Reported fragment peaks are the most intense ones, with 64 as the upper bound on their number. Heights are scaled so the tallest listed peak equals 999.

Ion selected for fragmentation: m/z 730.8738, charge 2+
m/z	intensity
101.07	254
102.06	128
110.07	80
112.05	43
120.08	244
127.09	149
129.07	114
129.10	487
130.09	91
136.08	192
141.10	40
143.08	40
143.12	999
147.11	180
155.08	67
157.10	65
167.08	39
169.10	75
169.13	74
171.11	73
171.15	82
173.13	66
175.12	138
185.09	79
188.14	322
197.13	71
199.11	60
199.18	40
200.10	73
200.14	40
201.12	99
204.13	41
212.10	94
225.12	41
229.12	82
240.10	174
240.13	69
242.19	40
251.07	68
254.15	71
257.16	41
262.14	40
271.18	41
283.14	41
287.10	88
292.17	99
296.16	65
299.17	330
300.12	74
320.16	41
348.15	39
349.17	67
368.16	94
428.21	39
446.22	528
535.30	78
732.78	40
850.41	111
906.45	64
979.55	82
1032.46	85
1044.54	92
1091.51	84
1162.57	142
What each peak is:
a1	143.12
y4	446.22
y1-H2O	129.10
b2	299.17
immonium Q	101.07
immonium F	120.08
y1	147.11
y11	1162.57
immonium E	102.06
y1-NH3	130.09
internal PSD	300.12
b1	171.11
y3	349.17
y8	906.45
a2	271.18
y2	262.14
y4-H2O	428.21
internal FEA	348.15
Sequence: (+57.02)-LQAGQFEALPSDK
Conf.: 90%
PTMs: carbamidomethylation on the N-terminus; Calculated mass: 1459.7307 Da; Intensity explained: 50%; Bonds covered: 7 of 12; Protein's organism: Chlorella vulgaris; Measured neutral mass: 1459.733 Da; Stretches of unproven order: A3-Q5, F6-L9

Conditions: The sample comes from Chlorella vulgaris. Conditions of this sample: material: whole cells; treatment: spark discharge; extract: pellet; time: directly processed. Protein cleavage by trypsin. Acquisition details: instrument Q Exactive, fragmentation HCD.